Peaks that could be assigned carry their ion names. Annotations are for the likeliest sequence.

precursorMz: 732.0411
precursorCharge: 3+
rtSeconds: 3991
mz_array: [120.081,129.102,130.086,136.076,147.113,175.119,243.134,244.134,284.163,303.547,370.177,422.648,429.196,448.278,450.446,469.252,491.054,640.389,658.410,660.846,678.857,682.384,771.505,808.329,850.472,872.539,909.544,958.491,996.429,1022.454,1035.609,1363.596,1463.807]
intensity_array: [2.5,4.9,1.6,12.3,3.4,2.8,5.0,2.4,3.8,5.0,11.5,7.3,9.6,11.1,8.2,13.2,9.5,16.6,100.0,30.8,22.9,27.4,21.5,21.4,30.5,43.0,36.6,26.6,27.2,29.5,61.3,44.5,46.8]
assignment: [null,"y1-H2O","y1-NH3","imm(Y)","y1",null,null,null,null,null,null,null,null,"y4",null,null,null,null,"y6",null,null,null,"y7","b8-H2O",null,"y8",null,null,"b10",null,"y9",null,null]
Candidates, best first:
* TNHADADTLGYYTLPLSTLK	good, 90%
Elemental formula: C98H152N24O33; Precursor error: +2.8 ppm; Bonds covered: 7 of 19; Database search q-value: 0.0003; Protein's organism: Chlamydomonas reinhardtii; Neutral mass: 2193.101 Da; Stretches of unproven order: T1-G10, P15-L16, S17-L19

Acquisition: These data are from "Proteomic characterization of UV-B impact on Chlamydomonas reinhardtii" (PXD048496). Biological source: Chlamydomonas reinhardtii. Sample conditions: material: cells, membrane-enriched pellet; treatment: control (UV-B blocked); time: 16 h; medium: High Salt Medium. The peptides come from proteins digested with trypsin. Data acquired on Q Exactive HF.